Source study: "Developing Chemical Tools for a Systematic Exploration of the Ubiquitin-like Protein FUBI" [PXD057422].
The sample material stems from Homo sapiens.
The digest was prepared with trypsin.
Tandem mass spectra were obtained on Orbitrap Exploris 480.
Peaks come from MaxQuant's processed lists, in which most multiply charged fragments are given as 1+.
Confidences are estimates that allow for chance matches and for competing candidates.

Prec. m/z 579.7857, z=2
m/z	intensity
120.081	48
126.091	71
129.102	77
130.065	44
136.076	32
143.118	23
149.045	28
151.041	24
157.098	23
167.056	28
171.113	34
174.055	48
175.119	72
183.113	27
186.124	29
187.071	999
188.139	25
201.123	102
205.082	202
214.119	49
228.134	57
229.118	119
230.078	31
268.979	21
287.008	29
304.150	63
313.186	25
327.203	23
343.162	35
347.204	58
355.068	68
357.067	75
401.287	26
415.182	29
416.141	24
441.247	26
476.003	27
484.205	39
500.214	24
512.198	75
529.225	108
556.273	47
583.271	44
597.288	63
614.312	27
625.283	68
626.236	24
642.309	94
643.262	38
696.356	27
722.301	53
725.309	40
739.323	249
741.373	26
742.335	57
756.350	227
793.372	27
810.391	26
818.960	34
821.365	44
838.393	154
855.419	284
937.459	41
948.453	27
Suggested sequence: LGEDNINVVEG
Match probability: 99%
Monoisotopic mass: 1157.5564 Da | Share of listed intensity explained: 68% | Backbone bonds with an ion: 7 of 10 | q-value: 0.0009 | Protein match: Serine protease 1 (PRSS1, P00760) | Location: 73-83 | Taxon: Bos taurus | Peptide ends: one end was not made by the enzyme
Annotated peaks: y(2)-H2O = 187.071; b(8) = 855.419; b(7)-NH3 = 739.323; b(7) = 756.350; y(2) = 205.082; b(8)-NH3 = 838.393; int(VE) = 229.118; b(5) = 529.225; int(VE-CO) = 201.123; b(6) = 642.309; b(5)-NH3 = 512.198; b(6)-NH3 = 625.283; y(3) = 304.150; int(NI) = 228.134; int(NV) = 214.119; b(9)-NH3 = 937.459; int(DNI) = 343.162; b(2) = 171.113; int(DN) = 230.078; int(NV-CO) = 186.124; b(4) = 415.182; a(6) = 614.312; int(NINV) = 441.247; int(NVV) = 313.186; int(GEDN) = 416.141; a(2) = 143.118; int(INV) = 327.203